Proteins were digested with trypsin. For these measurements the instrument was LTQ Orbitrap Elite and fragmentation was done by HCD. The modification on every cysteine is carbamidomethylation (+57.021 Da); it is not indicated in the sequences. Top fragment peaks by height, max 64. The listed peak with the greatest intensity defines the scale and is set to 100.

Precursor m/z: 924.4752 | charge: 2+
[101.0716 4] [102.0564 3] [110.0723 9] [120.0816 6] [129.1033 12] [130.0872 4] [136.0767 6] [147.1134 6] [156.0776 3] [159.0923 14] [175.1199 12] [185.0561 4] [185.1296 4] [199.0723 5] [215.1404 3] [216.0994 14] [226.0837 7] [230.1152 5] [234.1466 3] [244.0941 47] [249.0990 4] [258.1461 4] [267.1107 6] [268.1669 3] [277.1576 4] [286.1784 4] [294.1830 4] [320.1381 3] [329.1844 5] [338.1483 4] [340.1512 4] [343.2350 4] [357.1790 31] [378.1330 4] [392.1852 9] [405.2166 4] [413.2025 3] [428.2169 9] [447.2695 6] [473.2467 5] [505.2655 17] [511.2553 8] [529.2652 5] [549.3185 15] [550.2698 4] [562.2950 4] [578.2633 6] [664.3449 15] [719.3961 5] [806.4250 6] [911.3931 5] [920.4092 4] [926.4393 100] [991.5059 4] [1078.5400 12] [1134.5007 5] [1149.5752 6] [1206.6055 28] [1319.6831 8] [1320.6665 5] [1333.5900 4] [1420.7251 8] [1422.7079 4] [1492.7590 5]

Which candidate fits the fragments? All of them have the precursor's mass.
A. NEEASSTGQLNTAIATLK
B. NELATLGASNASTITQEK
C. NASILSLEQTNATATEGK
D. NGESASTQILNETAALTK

NELATLGASNASTITQEK, candidate B.

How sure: 99%
Fragment assignments:
  101.0716 imm. Q
  102.0564 imm. E
  129.1033 y1-H2O
  130.0872 y1-NH3
  147.1134 y1
  185.1296 int(LA)
  215.1404 int(TL)
  216.0994 a2
  226.0837 b2-H2O
  230.1152 int(TQ)
  244.0941 b2
  258.1461 y2-H2O
  268.1669 int(LAT-H2O)
  286.1784 int(LAT)
  329.1844 a3
  340.1512 b3-NH3
  357.1790 b3
  428.2169 b4
  505.2655 y4
  511.2553 b5-H2O
  529.2652 b5
  719.3961 y6
  806.4250 y7
  991.5059 y9
  1078.5400 y10
  1149.5752 y11
  1206.6055 y12
  1319.6831 y13
  1420.7251 y14